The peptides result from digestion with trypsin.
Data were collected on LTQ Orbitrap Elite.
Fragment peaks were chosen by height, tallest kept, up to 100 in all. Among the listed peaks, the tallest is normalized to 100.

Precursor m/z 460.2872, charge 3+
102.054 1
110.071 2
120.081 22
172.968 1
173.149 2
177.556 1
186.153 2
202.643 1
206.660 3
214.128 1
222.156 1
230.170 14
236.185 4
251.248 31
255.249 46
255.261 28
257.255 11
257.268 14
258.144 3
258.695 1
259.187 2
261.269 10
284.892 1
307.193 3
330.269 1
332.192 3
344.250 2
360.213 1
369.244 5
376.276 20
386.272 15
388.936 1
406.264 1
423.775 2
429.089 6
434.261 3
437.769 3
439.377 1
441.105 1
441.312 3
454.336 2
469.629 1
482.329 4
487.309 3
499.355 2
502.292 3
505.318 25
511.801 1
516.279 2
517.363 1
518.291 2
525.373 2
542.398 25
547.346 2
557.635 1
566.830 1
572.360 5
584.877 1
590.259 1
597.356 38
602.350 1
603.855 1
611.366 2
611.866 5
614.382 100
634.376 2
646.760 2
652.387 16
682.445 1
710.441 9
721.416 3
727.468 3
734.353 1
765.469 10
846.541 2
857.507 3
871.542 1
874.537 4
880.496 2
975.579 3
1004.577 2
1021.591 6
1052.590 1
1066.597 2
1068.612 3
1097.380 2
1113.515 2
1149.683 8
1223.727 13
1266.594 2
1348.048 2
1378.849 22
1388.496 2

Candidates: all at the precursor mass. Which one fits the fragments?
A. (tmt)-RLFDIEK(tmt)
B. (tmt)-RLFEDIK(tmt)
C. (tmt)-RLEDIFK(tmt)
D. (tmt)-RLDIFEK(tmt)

(tmt)-RLDIFEK(tmt), choice D.

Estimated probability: 0.99
Peaks accounted for:
- b3, 614.38
- b3-NH3, 597.36
- y2, 505.32
- parent, 1378.85
- imm(F), 120.08
- y1, 376.28
- y3, 652.39
- b1, 386.27
- tag ion, 230.17
- y4, 765.47
- b4-NH3, 710.44
- b2-NH3, 482.33
- b5, 874.54
- b5-NH3, 857.51
- y2-H2O, 487.31
- b6²⁺, 502.29
- b5²⁺, 437.77
- b4, 727.47
- y6-H2O, 975.58
- b2, 499.36
- y3-H2O, 634.38
- a5, 846.54
- y5, 880.50
- imm(E), 102.05